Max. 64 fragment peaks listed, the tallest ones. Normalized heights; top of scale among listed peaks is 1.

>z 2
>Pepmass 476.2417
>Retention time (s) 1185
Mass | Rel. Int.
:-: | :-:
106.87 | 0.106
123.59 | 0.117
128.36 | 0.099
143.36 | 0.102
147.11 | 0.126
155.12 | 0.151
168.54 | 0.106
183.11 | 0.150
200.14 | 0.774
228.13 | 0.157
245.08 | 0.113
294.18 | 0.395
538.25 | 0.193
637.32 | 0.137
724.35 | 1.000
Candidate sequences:
1) NLSVDEFK: 0.99
Elemental formula: C42H66N10O15 | Mass error: -2.2 ppm | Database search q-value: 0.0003 | Measured neutral mass: 950.469 Da
Explained peaks: 147.11 [y(1)]; 200.14 [a(2)]; 228.13 [b(2)]; 245.08 [int DE]; 294.18 [y(2)]; 538.25 [y(4)]; 637.32 [y(5)]; 724.35 [y(6)]

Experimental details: Taxon: Eubacterium maltosivorans. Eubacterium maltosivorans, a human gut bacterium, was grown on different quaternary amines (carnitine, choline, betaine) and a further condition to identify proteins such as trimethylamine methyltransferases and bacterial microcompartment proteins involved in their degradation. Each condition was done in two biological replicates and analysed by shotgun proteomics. Conditions of this sample: material: cells; medium: basal medium with 2.5 g/L peptone and 2.5 g/L yeast extract; treatment: carnitine; dose: 20 mM; time: late exponential phase. Digestion of the proteins employed trypsin. MS instrument: Orbitrap Exploris 480 | fragmentation: HCD.